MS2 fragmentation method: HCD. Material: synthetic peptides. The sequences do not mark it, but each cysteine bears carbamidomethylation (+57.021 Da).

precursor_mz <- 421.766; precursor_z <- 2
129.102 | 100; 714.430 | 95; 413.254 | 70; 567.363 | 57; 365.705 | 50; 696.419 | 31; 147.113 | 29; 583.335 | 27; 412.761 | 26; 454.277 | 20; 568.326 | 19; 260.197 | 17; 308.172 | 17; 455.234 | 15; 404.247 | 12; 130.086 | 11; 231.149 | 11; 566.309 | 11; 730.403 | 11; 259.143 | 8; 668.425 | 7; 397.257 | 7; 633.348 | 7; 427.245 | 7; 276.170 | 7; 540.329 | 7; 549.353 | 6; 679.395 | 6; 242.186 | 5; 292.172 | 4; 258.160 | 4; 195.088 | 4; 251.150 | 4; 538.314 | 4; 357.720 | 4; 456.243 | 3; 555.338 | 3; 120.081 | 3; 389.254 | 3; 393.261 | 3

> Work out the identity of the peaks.
147.113  y1 +K
260.197  y2 +I
397.257  y3 +H
454.277  y4 +G
567.363  y5 +L
714.430  y6 +F
357.720  y6^2+
276.170  b2 +KF
389.254  b3 +L
583.335  b5 +GH
292.172  b5^2+
696.419  b6 +I
129.102  y1-H2O
130.086  y1-NH3
242.186  y2-H2O
258.160  b2-H2O
259.143  b2-NH3
566.309  b5-NH3
679.395  b6-NH3
555.338  a5
668.425  a6
412.761  precursor-H2O^2+
413.254  precursor-NH3^2+
195.088  int. GH
251.150  int. HI
308.172  int. LGH
120.081  imm. F

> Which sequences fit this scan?
KFLGHIK
Reliability: confident